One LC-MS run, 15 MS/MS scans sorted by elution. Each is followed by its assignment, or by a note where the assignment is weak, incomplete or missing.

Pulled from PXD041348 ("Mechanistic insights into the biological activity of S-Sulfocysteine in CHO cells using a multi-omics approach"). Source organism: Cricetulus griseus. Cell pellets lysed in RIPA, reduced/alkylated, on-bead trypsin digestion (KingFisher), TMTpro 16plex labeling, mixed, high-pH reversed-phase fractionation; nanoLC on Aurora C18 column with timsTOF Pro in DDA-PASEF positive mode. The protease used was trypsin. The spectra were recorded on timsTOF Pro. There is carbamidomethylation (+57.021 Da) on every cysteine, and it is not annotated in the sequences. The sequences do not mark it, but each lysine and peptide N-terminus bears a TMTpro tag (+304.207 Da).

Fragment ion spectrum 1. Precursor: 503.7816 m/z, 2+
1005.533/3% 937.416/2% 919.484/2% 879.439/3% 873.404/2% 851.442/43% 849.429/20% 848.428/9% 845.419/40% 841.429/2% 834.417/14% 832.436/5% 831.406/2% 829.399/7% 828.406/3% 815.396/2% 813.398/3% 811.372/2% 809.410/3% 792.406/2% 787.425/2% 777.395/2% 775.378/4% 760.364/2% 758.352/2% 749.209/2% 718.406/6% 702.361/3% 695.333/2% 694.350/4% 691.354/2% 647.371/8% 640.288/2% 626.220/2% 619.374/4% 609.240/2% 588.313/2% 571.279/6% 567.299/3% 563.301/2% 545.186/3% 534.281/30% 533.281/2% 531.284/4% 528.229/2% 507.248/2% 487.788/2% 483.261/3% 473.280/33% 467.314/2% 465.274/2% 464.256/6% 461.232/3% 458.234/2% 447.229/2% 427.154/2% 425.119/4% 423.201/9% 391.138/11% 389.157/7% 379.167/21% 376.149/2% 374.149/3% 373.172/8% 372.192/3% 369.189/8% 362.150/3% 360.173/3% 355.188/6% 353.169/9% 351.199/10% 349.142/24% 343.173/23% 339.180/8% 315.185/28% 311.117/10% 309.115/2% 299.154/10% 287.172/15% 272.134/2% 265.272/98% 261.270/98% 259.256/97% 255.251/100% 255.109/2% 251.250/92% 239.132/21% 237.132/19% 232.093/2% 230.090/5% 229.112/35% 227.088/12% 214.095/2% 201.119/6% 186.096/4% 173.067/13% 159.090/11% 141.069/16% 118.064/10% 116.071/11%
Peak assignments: 272.134 (y2-NH3), 343.173 (y3-NH3), 473.280 (y4), 534.281 (b3), 571.279 (y5-NH3), 588.313 (y5), 619.374 (a4), 647.371 (b4), 718.406 (b5), 832.436 (b6)
Best candidate: GGDIANR - medium
Precursor neutral mass: 1005.549 Da

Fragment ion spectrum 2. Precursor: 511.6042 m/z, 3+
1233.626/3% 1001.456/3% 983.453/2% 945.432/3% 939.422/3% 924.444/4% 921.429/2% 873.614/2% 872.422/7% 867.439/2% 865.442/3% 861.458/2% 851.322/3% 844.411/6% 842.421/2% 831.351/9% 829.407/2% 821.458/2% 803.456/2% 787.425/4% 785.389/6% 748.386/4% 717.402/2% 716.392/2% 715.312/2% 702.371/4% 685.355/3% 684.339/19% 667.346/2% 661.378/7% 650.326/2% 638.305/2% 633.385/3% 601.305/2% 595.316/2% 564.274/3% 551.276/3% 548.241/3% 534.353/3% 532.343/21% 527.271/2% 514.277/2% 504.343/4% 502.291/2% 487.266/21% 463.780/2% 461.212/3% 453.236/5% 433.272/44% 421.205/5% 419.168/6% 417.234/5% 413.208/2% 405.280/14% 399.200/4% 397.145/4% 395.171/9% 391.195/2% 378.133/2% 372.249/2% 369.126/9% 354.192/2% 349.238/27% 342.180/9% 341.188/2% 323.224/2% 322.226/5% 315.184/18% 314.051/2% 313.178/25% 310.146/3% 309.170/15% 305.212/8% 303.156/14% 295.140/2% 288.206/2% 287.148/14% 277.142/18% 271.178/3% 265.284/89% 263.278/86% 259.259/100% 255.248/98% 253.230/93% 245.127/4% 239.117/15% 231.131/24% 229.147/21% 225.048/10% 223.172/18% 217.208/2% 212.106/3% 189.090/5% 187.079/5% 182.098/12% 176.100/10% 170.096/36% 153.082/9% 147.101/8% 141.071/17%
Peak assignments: none
Best candidate: not identified
Precursor neutral mass: 1531.791 Da

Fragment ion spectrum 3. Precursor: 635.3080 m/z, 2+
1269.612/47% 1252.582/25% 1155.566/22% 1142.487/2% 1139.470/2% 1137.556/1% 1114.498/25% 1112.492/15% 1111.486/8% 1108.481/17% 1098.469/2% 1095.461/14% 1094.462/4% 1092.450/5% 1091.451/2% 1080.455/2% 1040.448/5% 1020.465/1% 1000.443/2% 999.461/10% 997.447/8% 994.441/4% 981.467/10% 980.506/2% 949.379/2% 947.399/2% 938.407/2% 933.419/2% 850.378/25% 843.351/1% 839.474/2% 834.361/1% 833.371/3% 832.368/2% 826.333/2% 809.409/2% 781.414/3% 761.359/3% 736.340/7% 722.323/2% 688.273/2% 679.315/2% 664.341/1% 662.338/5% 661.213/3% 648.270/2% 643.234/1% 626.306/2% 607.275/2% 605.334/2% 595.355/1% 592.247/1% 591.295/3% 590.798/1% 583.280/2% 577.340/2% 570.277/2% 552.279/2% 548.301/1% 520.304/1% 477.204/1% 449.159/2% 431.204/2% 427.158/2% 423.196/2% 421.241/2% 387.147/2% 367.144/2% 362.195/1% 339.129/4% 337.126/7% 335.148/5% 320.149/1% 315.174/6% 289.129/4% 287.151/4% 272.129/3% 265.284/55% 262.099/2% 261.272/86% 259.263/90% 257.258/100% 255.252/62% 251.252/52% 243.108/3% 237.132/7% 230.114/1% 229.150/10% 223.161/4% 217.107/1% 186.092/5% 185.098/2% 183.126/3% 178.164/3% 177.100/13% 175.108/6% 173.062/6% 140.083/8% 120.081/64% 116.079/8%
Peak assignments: 120.081 (immonium F), 520.304 (a2), 548.301 (b2), 626.306 (p-H2O++), 648.270 (y6-NH3), 662.338 (b4), 722.323 (y7), 781.414 (a5), 809.409 (b5), 832.368 (y8-H2O), 850.378 (y8), 981.467 (b7), 1137.556 (b8), 1269.612 (p)
Best candidate: DQGGFGDRN - medium
Precursor neutral mass: 1268.601 Da

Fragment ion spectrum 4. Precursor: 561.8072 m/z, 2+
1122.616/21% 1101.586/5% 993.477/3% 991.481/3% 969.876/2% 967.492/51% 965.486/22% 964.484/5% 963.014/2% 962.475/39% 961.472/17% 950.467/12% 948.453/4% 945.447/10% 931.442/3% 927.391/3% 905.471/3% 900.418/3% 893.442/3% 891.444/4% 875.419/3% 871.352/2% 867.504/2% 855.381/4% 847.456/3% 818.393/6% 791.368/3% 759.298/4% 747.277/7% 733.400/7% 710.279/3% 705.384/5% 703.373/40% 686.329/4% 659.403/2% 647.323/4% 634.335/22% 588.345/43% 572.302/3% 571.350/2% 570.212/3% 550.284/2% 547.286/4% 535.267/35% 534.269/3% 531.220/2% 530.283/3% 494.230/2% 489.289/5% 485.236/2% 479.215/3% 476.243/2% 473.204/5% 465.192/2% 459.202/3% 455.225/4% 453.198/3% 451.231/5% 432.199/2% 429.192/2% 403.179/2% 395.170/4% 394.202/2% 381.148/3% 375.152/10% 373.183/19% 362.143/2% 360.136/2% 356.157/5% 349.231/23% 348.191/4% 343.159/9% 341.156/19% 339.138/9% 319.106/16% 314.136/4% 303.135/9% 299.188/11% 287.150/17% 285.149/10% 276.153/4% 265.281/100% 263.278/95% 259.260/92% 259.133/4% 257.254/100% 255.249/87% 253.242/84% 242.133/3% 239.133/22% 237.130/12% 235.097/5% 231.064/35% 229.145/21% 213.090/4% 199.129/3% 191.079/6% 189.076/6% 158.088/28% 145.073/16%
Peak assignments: 373.183 (y3-NH3), 535.267 (b2), 588.345 (y5), 634.335 (b3), 703.373 (y6), 733.400 (b4)
Best candidate: DDVVNTR - medium
Precursor neutral mass: 1121.600 Da

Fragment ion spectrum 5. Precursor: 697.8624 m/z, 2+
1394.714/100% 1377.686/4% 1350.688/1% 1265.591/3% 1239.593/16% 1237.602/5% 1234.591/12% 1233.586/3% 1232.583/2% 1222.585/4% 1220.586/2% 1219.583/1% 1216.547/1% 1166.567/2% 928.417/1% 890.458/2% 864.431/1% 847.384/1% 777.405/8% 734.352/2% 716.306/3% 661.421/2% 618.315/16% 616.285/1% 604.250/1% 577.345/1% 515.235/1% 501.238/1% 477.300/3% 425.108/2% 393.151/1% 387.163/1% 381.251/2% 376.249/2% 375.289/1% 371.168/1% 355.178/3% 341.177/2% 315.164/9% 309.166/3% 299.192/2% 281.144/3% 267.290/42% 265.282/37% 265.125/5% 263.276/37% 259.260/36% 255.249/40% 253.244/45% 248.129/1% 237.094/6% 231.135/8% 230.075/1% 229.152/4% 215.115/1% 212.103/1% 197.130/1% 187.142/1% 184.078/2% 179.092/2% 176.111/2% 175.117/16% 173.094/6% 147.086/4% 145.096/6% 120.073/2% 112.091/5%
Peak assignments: 175.117 (y1), 376.249 (b1), 387.163 (y3-NH3), 477.300 (b2), 501.238 (y9-H2O++), 618.315 (y5), 716.306 (y6-NH3), 777.405 (b5), 847.384 (y7), 1220.586 (b9), 1394.714 (p)
Best candidate: ATANDITNDR - low
Precursor neutral mass: 1393.710 Da

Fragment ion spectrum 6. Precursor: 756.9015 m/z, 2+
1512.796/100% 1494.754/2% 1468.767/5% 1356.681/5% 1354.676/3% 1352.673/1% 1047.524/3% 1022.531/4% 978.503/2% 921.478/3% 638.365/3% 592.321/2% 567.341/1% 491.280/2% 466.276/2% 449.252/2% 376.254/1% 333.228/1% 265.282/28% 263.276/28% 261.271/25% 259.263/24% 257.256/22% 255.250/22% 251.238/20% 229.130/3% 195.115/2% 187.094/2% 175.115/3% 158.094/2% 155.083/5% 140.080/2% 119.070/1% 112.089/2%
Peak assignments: 158.094 (y1-NH3), 376.254 (b1), 449.252 (y4-NH3), 466.276 (y4), 491.280 (b2), 592.321 (b3), 638.365 (y6), 921.478 (y9), 1022.531 (y10), 1047.524 (b8), 1512.796 (p)
Best candidate: ADTPGEATPPPR - fairly high
Mods: only the fixed ones
Precursor mass error: -1.3 ppm
Matched intensity: 38%
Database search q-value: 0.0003
From protein: LRP chaperone MESD (Mesd, G3I9P1)
Precursor neutral mass: 1511.788 Da

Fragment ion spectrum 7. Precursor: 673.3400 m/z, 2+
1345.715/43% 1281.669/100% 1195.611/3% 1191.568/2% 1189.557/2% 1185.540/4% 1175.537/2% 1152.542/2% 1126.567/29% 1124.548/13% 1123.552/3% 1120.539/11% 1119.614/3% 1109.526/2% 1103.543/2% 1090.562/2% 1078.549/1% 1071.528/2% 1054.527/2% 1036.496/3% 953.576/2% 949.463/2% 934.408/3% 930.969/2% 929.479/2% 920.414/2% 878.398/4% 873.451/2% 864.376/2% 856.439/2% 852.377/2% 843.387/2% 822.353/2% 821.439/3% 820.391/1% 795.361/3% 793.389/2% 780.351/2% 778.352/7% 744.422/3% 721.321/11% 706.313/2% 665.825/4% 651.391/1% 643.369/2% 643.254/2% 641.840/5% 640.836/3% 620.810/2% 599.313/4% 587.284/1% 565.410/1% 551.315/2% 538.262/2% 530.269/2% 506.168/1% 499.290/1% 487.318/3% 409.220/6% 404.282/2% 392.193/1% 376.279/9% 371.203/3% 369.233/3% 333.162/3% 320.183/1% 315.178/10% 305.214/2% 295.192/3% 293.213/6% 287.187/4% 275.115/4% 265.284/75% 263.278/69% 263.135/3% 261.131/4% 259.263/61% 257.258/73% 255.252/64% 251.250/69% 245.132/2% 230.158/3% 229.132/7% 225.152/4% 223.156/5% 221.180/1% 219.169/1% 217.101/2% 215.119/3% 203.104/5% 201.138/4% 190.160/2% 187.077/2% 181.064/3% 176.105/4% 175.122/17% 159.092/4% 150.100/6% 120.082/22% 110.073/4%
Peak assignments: 120.082 (immonium F), 175.122 (y1), 305.214 (cleaved tag), 392.193 (y3-NH3), 404.282 (b1), 409.220 (y3), 487.318 (b2-CH4SO), 538.262 (y4), 551.315 (b2), 744.422 (b4-CH4SO), 795.361 (y6), 878.398 (y7-CH4SO)
Best candidate: VM(ox)QEEFSR - low
Precursor neutral mass: 1344.665 Da

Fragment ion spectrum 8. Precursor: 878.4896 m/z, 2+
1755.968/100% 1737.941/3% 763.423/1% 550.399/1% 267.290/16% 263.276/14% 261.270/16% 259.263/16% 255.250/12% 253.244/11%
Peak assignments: 550.399 (y2), 763.423 (b5), 1755.968 (p)
Best candidate: AASQTQAEDVK - low
Precursor neutral mass: 1754.965 Da

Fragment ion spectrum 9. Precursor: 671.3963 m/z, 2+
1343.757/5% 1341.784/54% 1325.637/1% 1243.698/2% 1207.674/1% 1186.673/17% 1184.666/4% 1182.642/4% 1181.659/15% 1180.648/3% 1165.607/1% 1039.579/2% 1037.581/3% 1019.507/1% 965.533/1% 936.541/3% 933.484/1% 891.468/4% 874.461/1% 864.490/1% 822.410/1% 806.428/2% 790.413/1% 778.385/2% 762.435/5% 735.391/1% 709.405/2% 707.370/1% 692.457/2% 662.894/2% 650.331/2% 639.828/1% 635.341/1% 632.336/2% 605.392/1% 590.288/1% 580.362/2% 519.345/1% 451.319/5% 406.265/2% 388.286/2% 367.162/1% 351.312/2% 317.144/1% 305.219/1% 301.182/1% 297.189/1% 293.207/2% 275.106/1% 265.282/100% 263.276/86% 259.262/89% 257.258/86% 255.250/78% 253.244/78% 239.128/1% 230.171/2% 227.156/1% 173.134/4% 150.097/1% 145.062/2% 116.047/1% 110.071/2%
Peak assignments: none
Best candidate: no reliable match
Precursor neutral mass: 1340.778 Da

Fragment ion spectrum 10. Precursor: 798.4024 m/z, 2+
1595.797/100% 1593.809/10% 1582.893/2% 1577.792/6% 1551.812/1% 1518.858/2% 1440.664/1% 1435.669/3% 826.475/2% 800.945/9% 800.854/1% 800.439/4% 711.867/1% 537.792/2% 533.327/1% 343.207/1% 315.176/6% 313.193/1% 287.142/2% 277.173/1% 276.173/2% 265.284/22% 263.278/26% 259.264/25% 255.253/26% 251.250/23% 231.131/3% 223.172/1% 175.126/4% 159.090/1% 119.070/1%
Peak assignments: 533.327 (b2), 1595.797 (p)
Best candidate: DIVENQAMDTR - low
Precursor neutral mass: 1594.790 Da

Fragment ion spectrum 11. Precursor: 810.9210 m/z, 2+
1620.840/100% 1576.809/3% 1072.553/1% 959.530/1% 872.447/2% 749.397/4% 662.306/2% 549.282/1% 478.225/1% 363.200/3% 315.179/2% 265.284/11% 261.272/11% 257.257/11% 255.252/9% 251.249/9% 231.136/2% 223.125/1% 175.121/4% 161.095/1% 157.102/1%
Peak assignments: 175.121 (y1), 363.200 (y3), 478.225 (y4), 549.282 (b2), 662.306 (y6), 749.397 (b4), 872.447 (y8), 959.530 (b6), 1072.553 (y10), 1620.840 (p)
Best candidate: EDVTPIPSDSTR - fairly high
Mods: only the fixed ones
Precursor mass error: -3.3 ppm
Matched intensity: 66%
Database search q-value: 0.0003
Precursor neutral mass: 1619.827 Da

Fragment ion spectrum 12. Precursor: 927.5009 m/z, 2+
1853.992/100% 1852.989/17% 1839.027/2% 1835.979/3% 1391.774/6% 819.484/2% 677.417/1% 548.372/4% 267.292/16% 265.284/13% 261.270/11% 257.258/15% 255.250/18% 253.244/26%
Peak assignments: 548.372 (y2), 677.417 (y3), 819.484 (y5), 1853.992 (p)
Best candidate: ECEQALAAEPK - fairly high
Mods: only the fixed ones
Precursor mass error: +1.2 ppm
Matched intensity: 46%
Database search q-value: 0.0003
Precursor neutral mass: 1852.987 Da

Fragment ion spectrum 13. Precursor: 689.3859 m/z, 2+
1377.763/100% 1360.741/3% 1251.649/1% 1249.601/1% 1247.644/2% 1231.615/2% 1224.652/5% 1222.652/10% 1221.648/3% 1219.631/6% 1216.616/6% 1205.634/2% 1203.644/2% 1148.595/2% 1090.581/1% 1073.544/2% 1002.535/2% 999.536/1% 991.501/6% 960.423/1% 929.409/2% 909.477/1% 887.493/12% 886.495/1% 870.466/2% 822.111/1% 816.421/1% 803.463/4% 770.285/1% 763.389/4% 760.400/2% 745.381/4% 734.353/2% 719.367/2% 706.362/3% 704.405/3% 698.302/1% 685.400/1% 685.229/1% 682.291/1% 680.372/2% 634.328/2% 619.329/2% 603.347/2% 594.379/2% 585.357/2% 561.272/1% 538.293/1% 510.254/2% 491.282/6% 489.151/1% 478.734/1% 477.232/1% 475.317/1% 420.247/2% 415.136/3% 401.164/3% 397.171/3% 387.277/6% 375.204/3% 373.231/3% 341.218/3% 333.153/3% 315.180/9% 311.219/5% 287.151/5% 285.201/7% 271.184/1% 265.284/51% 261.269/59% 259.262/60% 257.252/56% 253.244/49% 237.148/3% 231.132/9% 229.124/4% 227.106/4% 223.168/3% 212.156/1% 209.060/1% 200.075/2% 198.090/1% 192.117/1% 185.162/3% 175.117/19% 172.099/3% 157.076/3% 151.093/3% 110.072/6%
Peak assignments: 175.117 (y1), 387.277 (y3), 491.282 (b2), 619.329 (b3), 680.372 (p-H2O++), 706.362 (b4), 745.381 (b5-H2O), 763.389 (b5), 870.466 (y8-NH3), 887.493 (y8), 991.501 (b7), 1002.535 (y9), 1073.544 (b8-NH3), 1090.581 (b8), 1203.644 (b9), 1377.763 (p)
Best candidate: ADQSGLDVIR - fairly high
Mods: only the fixed ones
Precursor mass error: -0.9 ppm
Matched intensity: 28%
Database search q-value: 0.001
Precursor neutral mass: 1376.757 Da

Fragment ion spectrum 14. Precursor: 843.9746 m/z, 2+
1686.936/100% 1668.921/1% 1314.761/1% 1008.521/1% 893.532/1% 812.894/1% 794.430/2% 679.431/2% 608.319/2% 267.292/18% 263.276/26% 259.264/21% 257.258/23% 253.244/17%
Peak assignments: 608.319 (b3), 679.431 (y3), 794.430 (b5), 893.532 (y5), 1008.521 (b7)
Best candidate: STDVSVDEVK - medium
Precursor neutral mass: 1685.935 Da

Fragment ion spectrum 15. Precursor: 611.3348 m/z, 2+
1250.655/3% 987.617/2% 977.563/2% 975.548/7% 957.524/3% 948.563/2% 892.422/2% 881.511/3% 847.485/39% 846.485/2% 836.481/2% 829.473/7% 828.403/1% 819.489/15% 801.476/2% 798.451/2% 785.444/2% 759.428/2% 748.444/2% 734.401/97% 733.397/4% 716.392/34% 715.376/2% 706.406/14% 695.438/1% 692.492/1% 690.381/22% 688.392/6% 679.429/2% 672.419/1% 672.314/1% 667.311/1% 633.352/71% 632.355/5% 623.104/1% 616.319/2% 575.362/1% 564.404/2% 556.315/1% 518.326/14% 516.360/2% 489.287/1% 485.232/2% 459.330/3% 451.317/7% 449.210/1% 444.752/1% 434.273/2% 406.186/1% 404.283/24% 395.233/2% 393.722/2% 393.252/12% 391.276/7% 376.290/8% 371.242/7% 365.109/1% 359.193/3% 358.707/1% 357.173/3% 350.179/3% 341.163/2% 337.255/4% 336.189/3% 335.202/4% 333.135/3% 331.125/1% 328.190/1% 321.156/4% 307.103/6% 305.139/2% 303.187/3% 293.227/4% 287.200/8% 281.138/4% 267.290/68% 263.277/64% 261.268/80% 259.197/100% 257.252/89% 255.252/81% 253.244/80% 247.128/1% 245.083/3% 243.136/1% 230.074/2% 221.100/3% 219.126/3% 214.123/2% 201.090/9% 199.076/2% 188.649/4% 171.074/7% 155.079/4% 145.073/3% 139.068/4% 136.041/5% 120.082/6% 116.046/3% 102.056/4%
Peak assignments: 247.128 (y2), 331.125 (int. NDT), 357.173 (y3-H2O), 376.290 (a1), 404.283 (b1), 518.326 (b2), 633.352 (b3), 706.406 (a4), 716.392 (b4-H2O), 734.401 (b4), 819.489 (a5), 829.473 (b5-H2O), 847.485 (b5), 957.524 (b6-H2O), 975.548 (b6)
Best candidate: VNDTIQID - fairly high
Mods: only the fixed ones
Precursor mass error: -1.9 ppm
Matched intensity: 29%
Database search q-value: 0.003
Precursor neutral mass: 1220.655 Da